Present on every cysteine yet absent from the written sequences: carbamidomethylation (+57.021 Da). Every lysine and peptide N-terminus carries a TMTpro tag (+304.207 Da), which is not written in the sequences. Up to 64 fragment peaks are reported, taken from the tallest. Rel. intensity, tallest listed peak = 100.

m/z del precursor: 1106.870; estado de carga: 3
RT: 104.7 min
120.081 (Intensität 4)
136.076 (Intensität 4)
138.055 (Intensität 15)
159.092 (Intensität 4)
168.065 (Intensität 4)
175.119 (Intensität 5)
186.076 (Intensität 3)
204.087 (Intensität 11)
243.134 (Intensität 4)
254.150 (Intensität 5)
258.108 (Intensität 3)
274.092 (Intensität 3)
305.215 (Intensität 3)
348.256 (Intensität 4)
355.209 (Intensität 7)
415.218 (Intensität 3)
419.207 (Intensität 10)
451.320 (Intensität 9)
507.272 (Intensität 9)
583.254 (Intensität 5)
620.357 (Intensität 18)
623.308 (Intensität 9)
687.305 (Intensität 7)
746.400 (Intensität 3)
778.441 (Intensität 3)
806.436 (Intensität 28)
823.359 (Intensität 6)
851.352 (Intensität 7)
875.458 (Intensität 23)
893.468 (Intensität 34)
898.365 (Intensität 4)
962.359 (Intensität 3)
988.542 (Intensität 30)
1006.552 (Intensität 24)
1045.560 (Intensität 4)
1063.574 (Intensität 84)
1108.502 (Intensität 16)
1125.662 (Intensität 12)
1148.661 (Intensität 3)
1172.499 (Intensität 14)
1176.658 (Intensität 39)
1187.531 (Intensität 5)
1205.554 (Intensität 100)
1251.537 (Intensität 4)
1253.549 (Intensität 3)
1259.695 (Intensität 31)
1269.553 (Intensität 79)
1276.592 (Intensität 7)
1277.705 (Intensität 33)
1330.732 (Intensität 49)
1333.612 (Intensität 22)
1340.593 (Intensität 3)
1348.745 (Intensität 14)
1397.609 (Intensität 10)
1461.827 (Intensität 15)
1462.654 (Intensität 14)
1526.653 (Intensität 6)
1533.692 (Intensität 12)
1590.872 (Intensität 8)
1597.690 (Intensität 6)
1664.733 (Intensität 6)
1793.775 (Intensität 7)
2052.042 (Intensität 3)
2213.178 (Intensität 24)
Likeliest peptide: SDIWSLGITAIEMAEGAPPLCDMHPM(+15.99)R, probability 0.50; SDLWSLGITAIEMAEGAPPLCDMHPM(+15.99)R, probability 0.50
These differ only by I and L, which have the same mass.
Observed mass: 3317.588 Da
Fragment ions for the leading candidate:
* 159.092 = immonium W
* 175.119 = y1
* 243.134 = int IE
* 258.108 = int AEG
* 305.215 = tag ion
* 355.209 = y3-CH4SO
* 415.218 = int TAIE
* 419.207 = y3
* 507.272 = b2
* 583.254 = int PPLCD
* 620.357 = b3
* 623.308 = y5-CH4SO
* 687.305 = y5
* 778.441 = a4
* 806.436 = b4
* 875.458 = b5-H2O
* 893.468 = b5
* 898.365 = y7-CH4SO
* 962.359 = y7
* 988.542 = b6-H2O
* 1006.552 = b6
* 1045.560 = b7-H2O
* 1063.574 = b7
* 1108.502 = y9-CH4SO
* 1148.661 = a8
* 1172.499 = y9
* 1176.658 = b8
* 1205.554 = y10-CH4SO
* 1251.537 = y10-H2O
* 1259.695 = b9-H2O
* 1269.553 = y10
* 1276.592 = y11-CH4SO
* 1277.705 = b9
* 1330.732 = b10-H2O
* 1333.612 = y12-CH4SO
* 1340.593 = y11
* 1348.745 = b10
* 1397.609 = y12
* 1461.827 = b11
* 1462.654 = y13-CH4SO
* 1526.653 = y13
* 1533.692 = y14-CH4SO
* 1590.872 = b12
* 1597.690 = y14
* 1664.733 = y15-CH4SO
* 1793.775 = y16-CH4SO

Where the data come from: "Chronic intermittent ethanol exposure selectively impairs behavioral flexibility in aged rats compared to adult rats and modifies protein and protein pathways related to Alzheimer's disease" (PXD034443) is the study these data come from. Sampled organism(s): Rattus norvegicus. Sample details: material: hippocampus; time: aged (70 weeks old at start); tmt mix: ethanol gavage and water gavage rats; fraction: 17. Peptides were produced with trypsin as the protease. Run on Q Exactive HF.